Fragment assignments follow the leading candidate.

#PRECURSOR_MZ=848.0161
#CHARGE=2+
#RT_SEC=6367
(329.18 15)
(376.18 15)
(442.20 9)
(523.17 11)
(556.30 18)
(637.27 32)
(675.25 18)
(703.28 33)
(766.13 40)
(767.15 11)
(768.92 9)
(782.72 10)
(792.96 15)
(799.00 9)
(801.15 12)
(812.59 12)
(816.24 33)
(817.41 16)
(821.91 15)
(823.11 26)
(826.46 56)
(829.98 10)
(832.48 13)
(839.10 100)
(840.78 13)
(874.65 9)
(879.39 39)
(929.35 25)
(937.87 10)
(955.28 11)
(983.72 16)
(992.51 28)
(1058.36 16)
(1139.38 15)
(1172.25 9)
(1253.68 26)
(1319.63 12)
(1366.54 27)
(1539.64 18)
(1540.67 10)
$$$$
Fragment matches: {"y1": 376.18, "y2": 523.17, "y3": 637.27, "y4": 766.13, "y5": 879.39, "y6": 992.51, "y7": 1139.38, "y8": 1253.68, "y9": 1366.54, "b1": 329.18, "b2": 442.20, "b3": 556.30, "b4": 703.28, "b5": 816.24, "b6": 929.35, "b7": 1058.36, "b9": 1319.63, "a4": 675.25, "precursor-H2O²⁺": 839.10, "y4 iso1": 767.15, "b5 iso1": 817.41}
Sequence: (tmt)-VLNFLIENFK(tmt) [firm]
Modified residues: a TMT 6/10/11-plex tag on the N-terminus and a TMT 6/10/11-plex tag on K10
Chemical formula: C76[13C]8H133N15[15N]2O19
Theoretical neutral mass: 1694.0173 Da
Error: +0.2 ppm
Bond coverage: 9 of 9
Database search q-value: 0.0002
Neutral mass: 1694.018 Da

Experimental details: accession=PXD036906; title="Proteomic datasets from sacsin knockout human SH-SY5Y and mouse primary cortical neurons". In terms of species, the sample is from Mus musculus. Proteolysis: trypsin. Fragmentation = CID. Fragment masses are of low resolution, good to about 0.5 m/z.